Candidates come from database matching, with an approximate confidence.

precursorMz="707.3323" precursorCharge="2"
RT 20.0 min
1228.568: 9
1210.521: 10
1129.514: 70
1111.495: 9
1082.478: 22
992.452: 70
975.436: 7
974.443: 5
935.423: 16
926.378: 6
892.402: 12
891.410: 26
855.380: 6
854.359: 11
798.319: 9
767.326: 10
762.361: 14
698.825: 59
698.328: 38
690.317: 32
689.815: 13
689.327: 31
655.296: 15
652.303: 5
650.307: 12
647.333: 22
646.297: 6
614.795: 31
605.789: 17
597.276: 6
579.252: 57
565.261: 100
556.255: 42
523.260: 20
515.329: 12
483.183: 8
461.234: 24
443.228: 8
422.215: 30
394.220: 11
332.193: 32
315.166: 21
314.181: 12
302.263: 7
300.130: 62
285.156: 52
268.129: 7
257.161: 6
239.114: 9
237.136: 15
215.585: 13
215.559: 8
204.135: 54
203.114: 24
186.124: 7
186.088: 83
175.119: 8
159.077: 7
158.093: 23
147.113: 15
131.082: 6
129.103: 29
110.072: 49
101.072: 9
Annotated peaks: y(1) (147.113) | y(2) (204.135) | y(3) (332.193) | y(4) (461.234) | y(6) (647.333) | y(7) (762.361) | y(8) (891.410) | y(9) (992.452) | y(10) (1129.514) | y(10)^2 (565.261) | y(11) (1228.568) | y(11)^2 (614.795) | y(12)^2 (650.307) | b(2) (186.088) | b(3) (285.156) | b(4) (422.215) | b(5) (523.260) | b(6) (652.303) | b(7) (767.326) | b(8) (854.359) | b(10) (1082.478) | b(11) (1210.521) | y(1)-18 (129.103) | y(2)-18 (186.124) | y(3)-18 (314.181) | y(3)-17 (315.166) | y(4)-18 (443.228) | y(9)-18 (974.443) | y(9)-17 (975.436) | y(10)-18 (1111.495) | y(10)-18^2 (556.255) | y(11)-18^2 (605.789) | b(3)-17 (268.129) | b(9)-18 (935.423) | a(2) (158.093) | a(3) (257.161) | a(4) (394.220) | parent-18^2 (698.328) | parent-17^2 (698.825) | int. VH (237.136) | int. HT (239.114) | int. HTED (483.183) | imm(Q) (101.072) | imm(H) (110.072)
Top candidate: NAVHTEDSVEQGK, probability 99%
Modified residues: none
Theoretical neutral mass: 1412.6532 Da
Precursor mass error: -2.2 ppm
Bond coverage: 12 of 12
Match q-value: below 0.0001
Measured neutral mass: 1412.650 Da
Order not shown by the fragments: none

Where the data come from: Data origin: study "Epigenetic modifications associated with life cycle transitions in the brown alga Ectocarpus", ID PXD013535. Sample: Ectocarpus siliculosus. Recorded for this sample: strain: Ec32; material: histones from isolated nuclei; extract: acid-extracted histones, SDS-PAGE gel band, protease digest. Cleavage enzyme: trypsin. Spectra from Q Exactive HF-X, fragmentation method HCD.